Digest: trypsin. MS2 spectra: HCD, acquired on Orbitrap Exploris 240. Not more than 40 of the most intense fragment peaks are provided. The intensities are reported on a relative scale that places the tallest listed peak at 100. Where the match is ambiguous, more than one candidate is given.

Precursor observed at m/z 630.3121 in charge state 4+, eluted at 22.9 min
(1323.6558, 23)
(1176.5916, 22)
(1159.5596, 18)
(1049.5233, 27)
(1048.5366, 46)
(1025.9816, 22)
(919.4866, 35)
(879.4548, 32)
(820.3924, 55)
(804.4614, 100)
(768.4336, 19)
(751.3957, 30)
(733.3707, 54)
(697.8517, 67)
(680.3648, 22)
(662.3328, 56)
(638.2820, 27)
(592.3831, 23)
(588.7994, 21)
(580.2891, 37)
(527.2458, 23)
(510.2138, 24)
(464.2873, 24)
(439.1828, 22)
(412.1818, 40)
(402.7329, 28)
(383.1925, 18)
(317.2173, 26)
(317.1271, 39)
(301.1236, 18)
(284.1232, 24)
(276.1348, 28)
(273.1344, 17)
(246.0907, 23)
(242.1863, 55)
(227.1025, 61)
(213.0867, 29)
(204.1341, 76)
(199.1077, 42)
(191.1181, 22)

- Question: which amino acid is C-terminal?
  Lysine [K].

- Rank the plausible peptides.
  1. LKPEPDAQC(+71.04)AAFQEDPDKFLGK (99%)

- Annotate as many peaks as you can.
  804.4614 is y7 | 204.1341 is y2 | 697.8517 is y12^2 | 227.1025 is internal-PE | 662.3328 is y11^2 | 242.1863 is b2 | 820.3924 is y14^2 | 733.3707 is y13^2 | 1048.5366 is y9 | 199.1077 is internal-PE-CO | 412.1818 is internal-PDAQ | 317.1271 is internal-C(+71.04)AA | 580.2891 is y10-NH3^2 | 919.4866 is y8 | 879.4548 is b8 | 751.3957 is b7 | 213.0867 is internal-PD | 402.7329 is y7^2 | 276.1348 is internal-FQ | 638.2820 is internal-PEPDAQ | 317.2173 is y3 | 284.1232 is internal-PDA | 464.2873 is y4 | 1323.6558 is y11 | 246.0907 is internal-C(+71.04)A | 592.3831 is y5 | 1176.5916 is y10 | 680.3648 is b6 | 1025.9816 is y18^2 | 439.1828 is internal-PEPD | 588.7994 is y10^2 | 1159.5596 is y10-NH3

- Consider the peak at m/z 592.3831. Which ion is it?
  That peak, m/z 592.3831, is y5: the last 5 residues (KFLGK), charge 1+.

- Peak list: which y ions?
  y2, y3, y4, y5, y7, y8, y9, y10, y11, y12, y13, y14 and y18.